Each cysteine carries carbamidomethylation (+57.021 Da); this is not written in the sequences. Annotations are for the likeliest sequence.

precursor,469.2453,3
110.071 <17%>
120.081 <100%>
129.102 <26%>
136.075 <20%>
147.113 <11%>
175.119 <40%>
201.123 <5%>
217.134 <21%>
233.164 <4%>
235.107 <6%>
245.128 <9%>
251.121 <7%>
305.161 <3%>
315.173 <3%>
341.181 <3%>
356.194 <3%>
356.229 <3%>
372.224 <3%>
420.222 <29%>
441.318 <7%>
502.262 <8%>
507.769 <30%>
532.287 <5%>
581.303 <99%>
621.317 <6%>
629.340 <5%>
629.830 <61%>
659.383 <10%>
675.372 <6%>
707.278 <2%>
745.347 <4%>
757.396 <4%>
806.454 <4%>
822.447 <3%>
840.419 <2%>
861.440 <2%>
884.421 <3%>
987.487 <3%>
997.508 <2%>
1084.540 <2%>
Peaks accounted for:
175.12: y1
502.26: y4
745.35: y6
507.77: y8++
581.30: y9++
629.83: y10++
420.22: y10+++
245.13: b2
884.42: y7-NH3
997.51: y8-NH3
621.32: y10-NH3++
217.13: a2
532.29: internal-FIRD
629.34: internal-PFIRD
757.40: internal-PFIRDQ
120.08: immonium F
ID: FPFIRDQPTER
P(correct): 0.99
Modified residues: none
Formula: C64H96N18O18
Monoisotopic mass: 1404.7150 Da
Error: -0.7 ppm
Bonds covered: 6 of 10
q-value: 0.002
Source protein: Misshapen-like kinase 1 (MINK1, Q8N4C8)
Taxon: Homo sapiens
Measured neutral mass: 1404.714 Da

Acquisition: Sample organism: Homo sapiens. Digestion: trypsin. Method used for fragmentation: HCD.